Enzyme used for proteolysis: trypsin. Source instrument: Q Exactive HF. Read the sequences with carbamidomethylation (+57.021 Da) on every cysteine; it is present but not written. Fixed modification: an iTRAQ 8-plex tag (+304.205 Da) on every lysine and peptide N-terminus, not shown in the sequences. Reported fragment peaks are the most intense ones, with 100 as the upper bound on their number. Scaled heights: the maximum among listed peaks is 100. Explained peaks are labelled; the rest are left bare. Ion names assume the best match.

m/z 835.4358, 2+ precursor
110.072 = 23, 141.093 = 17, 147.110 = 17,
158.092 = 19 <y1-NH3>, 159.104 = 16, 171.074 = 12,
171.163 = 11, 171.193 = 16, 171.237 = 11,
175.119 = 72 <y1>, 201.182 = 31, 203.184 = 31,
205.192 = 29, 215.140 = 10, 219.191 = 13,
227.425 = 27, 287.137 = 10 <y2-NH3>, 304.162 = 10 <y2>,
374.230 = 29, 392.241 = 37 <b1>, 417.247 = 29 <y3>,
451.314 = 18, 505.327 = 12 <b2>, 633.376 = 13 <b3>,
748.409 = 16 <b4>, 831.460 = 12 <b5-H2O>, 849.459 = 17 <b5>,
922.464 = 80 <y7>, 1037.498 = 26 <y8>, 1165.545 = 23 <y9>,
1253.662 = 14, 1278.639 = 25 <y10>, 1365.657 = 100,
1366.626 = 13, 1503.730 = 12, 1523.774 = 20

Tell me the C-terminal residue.
The residue is arginine (R).

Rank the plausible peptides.
SLQDTFQEIER
Assignment confidence: near certain, 99%

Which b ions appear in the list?
b1, b2, b3, b4 and b5.

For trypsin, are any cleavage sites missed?
No site was missed.

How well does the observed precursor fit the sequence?
Expected m/z 835.4386; deviation -3.3 ppm.

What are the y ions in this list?
y1, y2, y3, y7, y8, y9 and y10.